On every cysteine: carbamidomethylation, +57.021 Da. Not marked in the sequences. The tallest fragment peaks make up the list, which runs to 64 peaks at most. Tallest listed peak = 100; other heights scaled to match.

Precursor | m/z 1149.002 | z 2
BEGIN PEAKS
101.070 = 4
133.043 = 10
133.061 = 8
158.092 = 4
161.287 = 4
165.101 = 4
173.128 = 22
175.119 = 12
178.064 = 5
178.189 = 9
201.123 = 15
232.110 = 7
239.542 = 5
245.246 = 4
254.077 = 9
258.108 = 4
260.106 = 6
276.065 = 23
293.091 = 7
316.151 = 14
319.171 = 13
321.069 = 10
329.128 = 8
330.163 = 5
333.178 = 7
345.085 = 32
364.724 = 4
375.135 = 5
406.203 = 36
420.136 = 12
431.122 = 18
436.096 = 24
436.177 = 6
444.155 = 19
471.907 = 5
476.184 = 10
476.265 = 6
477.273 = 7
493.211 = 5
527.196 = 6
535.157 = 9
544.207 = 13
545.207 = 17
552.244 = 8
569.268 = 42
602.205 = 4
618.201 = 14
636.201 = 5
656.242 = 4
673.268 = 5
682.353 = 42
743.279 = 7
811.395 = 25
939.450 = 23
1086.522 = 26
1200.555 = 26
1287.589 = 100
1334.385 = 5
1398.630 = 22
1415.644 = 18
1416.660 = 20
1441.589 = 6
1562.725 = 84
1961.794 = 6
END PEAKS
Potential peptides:
  TVDCCVFQSNFQELYSGSR | 99%
Explained intensity: 70%; Neutral mass: 2295.989 Da
Annotated peaks:
175.12 y1
319.17 y3
406.20 y4
569.27 y5
682.35 y6
811.40 y7
939.45 y8
1086.52 y9
1200.56 y10
1287.59 y11
1415.64 y12
1562.73 y13
201.12 b2
316.15 b3
476.18 b4
158.09 y1-NH3
552.24 y5-NH3
1398.63 y12-NH3
618.20 b5-H2O
1961.79 b16-NH3
173.13 a2
232.11 internal-CV-CO
258.11 internal-QE
260.11 internal-CV
276.07 internal-DC
321.07 internal-CC
375.14 internal-VDC
420.14 internal-CCV
436.10 internal-DCC
101.07 imm(Q)
133.04 imm(C(cam))

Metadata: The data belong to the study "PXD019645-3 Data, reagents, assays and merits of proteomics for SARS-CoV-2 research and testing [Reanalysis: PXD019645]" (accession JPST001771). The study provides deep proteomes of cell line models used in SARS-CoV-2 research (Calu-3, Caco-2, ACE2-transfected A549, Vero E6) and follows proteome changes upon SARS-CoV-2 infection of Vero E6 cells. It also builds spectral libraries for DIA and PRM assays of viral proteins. Conditions of this sample: material: cells. Protease for the digest: trypsin. The measurements were made on Orbitrap Fusion Lumos.